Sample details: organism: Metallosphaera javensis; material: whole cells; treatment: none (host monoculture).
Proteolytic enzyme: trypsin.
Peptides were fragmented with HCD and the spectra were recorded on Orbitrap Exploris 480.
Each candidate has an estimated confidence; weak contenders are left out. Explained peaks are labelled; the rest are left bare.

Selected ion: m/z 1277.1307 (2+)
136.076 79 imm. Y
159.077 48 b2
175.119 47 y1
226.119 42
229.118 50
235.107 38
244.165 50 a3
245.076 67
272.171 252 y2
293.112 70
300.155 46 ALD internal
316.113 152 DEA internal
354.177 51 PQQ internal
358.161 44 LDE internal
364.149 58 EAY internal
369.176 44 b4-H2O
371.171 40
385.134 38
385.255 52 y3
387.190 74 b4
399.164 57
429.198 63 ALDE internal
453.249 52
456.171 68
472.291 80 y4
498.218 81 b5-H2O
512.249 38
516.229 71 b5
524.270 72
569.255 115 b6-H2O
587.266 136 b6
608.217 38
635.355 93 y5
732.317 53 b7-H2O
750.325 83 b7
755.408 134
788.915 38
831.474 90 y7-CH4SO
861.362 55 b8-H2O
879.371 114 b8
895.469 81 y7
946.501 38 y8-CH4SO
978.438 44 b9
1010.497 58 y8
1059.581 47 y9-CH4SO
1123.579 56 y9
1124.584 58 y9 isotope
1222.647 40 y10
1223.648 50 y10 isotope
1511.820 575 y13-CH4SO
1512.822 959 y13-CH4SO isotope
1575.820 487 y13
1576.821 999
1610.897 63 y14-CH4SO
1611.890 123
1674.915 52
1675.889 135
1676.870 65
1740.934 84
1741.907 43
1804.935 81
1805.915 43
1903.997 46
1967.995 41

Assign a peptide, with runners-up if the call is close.
SALDEAYEVPQQVIDM[Oxidation]IYSLPR (prob. 99%)

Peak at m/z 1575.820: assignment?
The signal at m/z 1575.820 is annotated y13: the last 13 residues (PQQVIDMIYSLPR), charge 1+.